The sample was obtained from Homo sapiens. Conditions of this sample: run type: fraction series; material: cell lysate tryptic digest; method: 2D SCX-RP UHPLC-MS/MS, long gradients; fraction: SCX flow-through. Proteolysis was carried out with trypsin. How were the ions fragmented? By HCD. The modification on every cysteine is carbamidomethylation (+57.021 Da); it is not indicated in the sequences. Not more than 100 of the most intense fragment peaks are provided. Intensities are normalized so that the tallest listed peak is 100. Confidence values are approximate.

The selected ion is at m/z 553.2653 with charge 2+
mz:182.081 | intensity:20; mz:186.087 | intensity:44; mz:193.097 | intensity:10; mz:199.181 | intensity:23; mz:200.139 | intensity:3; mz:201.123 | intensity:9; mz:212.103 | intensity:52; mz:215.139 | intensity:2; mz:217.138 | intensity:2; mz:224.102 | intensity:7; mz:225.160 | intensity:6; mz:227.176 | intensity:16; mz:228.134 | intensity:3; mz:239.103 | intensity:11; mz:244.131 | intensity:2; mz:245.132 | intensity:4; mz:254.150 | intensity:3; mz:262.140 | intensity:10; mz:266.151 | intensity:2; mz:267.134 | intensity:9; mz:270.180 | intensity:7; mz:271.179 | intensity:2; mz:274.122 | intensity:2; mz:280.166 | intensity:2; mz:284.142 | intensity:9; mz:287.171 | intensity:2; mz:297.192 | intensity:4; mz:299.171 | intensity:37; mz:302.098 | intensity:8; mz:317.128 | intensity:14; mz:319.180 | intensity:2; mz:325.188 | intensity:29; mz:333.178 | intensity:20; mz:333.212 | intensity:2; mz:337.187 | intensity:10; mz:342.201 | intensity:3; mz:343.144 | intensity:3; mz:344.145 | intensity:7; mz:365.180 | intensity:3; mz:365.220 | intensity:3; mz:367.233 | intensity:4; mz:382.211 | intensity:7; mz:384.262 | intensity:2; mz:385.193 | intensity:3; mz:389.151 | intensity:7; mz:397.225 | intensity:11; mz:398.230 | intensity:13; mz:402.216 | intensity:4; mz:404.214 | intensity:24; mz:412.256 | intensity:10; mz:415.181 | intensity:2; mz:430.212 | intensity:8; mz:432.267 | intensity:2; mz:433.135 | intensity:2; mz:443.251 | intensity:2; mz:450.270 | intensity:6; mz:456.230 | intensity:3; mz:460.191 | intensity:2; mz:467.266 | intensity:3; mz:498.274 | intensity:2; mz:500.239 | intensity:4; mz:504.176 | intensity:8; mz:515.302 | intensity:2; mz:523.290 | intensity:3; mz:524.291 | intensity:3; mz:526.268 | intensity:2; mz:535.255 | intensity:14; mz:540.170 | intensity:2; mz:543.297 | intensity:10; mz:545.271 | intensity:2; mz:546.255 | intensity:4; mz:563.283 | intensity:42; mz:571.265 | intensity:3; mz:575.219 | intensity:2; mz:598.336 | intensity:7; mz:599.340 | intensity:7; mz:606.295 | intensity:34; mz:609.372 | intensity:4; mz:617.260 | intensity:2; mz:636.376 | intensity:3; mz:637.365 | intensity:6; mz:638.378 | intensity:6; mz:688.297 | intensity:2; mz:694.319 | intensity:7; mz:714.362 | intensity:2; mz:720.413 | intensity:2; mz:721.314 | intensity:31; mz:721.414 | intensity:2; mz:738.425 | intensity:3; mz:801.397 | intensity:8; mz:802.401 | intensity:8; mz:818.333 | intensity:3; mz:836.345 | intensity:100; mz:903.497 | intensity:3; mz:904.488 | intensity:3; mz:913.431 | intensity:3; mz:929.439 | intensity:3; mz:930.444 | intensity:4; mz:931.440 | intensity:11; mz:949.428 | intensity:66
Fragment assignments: 262.140 = y2, 333.178 = y3, 404.214 = y4, 535.255 = y5, 606.295 = y6, 721.314 = y7, 836.345 = y8, 949.428 = y9, 270.180 = b2, 500.239 = b4, 571.265 = b5, 244.131 = y2-H2O, 818.333 = y8-H2O, 274.122 = AMA internal, 302.098 = DDA internal, 344.145 = LDD internal, 389.151 = DAMA internal, 415.181 = LDDA internal, 433.135 = DDAM internal
Suggested sequence: [Carbamyl]-LLDDAMAADK - very high
PTMs: carbamylation on the N-terminus
Chemical formula: C45H76N12O18S
Precursor mass error: +3.5 ppm
Share of listed intensity explained: 36%
Backbone bonds with an ion: 8 of 9
Source protein: Glyoxalase domain-containing protein 4 (GLOD4, Q9HC38)
Location: 289-298
Neutral mass: 1104.516 Da